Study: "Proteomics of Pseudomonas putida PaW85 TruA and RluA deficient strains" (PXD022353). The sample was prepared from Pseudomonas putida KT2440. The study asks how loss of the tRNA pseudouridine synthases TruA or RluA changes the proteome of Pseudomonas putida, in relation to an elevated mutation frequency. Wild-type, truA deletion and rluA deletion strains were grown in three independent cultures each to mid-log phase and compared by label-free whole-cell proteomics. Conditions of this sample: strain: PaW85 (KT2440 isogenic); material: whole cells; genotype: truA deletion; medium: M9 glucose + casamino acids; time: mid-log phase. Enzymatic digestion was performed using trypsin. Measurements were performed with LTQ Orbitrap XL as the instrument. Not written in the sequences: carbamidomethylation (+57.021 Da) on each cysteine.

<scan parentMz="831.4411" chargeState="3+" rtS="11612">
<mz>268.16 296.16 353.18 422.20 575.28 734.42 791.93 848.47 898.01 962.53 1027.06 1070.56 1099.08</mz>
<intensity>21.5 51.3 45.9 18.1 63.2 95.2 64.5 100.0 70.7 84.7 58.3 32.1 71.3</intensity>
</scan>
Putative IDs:
  [Gln->pyro-Glu]-QAIGSEEVIDVRPADLLKPEMAK: 90%
Calculated monoisotopic mass: 2491.2992 Da; Precursor error: +0.9 ppm; Share of listed intensity explained: 100%; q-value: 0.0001; From protein: Pyruvate carboxylase subunit B (pycB, Q88C37); Position in protein: 388-410; Taxon: Pseudomonas putida; Neutral mass: 2491.301 Da; Order not shown by the fragments: Q1-I3, V11-K18, P19-K23
Interpreted peaks:
268.16 a3
296.16 b3
353.18 b4
422.20 b5-H2O
575.28 y5
734.42 y13^2
791.93 y14^2
848.47 y15^2
898.01 y16^2
962.53 y17^2
1027.06 y18^2
1070.56 y19^2
1099.08 y20^2